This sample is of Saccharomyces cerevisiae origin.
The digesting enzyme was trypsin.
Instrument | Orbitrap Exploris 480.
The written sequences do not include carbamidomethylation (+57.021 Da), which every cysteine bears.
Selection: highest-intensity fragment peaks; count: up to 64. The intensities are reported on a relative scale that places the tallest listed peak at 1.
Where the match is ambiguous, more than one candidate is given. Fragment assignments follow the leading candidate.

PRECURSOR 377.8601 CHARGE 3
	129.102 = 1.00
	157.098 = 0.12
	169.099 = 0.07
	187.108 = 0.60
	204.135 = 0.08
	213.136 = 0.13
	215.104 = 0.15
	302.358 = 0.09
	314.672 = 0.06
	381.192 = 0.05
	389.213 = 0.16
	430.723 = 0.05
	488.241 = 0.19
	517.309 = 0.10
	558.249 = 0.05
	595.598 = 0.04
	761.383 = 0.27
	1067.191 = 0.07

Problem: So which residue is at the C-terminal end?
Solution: Lysine, written K.

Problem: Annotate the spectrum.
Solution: 129.102 is a2 | 157.098 is b2 | 187.108 is y2-NH3 | 204.135 is y2 | 215.104 is internal VD | 314.672 is y6-H2O²⁺ | 381.192 is y7²⁺ | 389.213 is y4 | 430.723 is y8²⁺ | 488.241 is y9²⁺ | 517.309 is y5 | 761.383 is y7

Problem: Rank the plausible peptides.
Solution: GVDVDEKGQGK
Reliability: 99%

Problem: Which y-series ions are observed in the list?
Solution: y2, y4, y5, y7, y8 and y9.

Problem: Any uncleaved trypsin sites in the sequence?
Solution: The count is 1, after K7.